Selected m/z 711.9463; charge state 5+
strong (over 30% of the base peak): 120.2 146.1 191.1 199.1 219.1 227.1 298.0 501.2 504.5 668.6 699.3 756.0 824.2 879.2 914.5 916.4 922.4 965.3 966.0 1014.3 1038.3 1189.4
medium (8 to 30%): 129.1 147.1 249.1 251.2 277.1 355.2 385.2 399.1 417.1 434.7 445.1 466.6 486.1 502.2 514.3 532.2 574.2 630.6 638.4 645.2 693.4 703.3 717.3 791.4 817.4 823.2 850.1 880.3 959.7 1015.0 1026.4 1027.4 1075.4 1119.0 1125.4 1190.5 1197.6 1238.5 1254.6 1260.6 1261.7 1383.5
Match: MSPEAFEESVDAIRLAALDLHAYWMAHPQEK
Confidence in the match: 99%
Runners-up: none
PTMs: none; Calculated monoisotopic mass: 3554.6963 Da; Precursor mass error: -0.3 ppm; Intensity explained: 50%; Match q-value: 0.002; Measured neutral mass: 3554.695 Da; Order not fixed by the main ion series: M1-S2, P3-E4, D11-L18, W24-M25, P28-K31
Peak identities:
501.2 y4+
251.2 y4++
638.4 y5+
355.2 y6++
1026.4 y8+
1189.4 y9+
1260.6 y10+
630.6 y10++
699.3 y11++
756.0 y12++
817.4 y21+++
850.1 y22+++
879.2 y23+++
922.4 y24+++
965.3 y25+++
1014.3 y26+++
219.1 b2+
445.1 b4+
966.0 b18++
129.1 y1-H2O+
298.0 b3-H2O+
645.2 b6-H2O+
191.1 a2+
417.1 a4+
120.2 imm F
502.2 y4+ 13C
1190.5 y9+ 13C

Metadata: The proteins were cleaved with trypsin. Acquired on Orbitrap Fusion with HCD. Fragments were measured at unit resolution, so match them within 0.5 m/z.